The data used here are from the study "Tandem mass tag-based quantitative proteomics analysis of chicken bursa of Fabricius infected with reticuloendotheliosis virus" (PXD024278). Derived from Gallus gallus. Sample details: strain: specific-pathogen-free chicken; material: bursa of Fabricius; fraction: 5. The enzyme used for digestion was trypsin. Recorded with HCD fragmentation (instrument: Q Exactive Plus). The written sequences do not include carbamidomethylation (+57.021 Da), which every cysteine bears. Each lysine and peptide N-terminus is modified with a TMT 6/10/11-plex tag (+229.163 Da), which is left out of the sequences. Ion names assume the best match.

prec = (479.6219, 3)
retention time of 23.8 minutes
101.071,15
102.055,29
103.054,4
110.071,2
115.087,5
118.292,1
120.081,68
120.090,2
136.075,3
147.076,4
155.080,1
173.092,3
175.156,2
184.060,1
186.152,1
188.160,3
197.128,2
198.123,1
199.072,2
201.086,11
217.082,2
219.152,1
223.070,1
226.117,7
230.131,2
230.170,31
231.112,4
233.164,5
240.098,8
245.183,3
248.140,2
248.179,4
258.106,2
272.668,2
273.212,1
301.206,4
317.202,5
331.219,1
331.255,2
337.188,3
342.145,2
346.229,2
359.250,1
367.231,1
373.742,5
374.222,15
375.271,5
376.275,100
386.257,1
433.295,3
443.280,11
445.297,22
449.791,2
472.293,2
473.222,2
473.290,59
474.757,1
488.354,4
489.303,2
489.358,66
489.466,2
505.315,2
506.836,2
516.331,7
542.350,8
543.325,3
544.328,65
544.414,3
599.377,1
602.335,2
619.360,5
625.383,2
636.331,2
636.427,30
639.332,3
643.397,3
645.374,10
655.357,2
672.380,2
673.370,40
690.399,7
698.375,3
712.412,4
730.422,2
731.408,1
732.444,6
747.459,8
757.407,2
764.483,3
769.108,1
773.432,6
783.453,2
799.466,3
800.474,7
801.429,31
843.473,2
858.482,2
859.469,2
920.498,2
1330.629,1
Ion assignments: {"376.28": "y1", "489.36": "y2", "245.18": "y2++", "636.43": "y3", "764.48": "y4", "317.20": "b1", "374.22": "b2", "473.29": "b3", "544.33": "b4", "673.37": "b5", "801.43": "b6", "359.25": "y1-NH3", "747.46": "y4-NH3", "655.36": "b5-H2O", "346.23": "a2", "445.30": "a3", "516.33": "a4", "645.37": "a5", "773.43": "a6", "173.09": "internal AE-CO", "201.09": "internal AE", "240.10": "internal EQ-H2O", "258.11": "internal EQ", "101.07": "Imm-Q", "102.06": "Imm-E", "120.08": "Imm-F", "230.17": "whole tag"}
First choice: SGVAEQFLK (99%)
Modified residues: only the fixed ones
Precursor error: -0.1 ppm
Observed mass: 1435.844 Da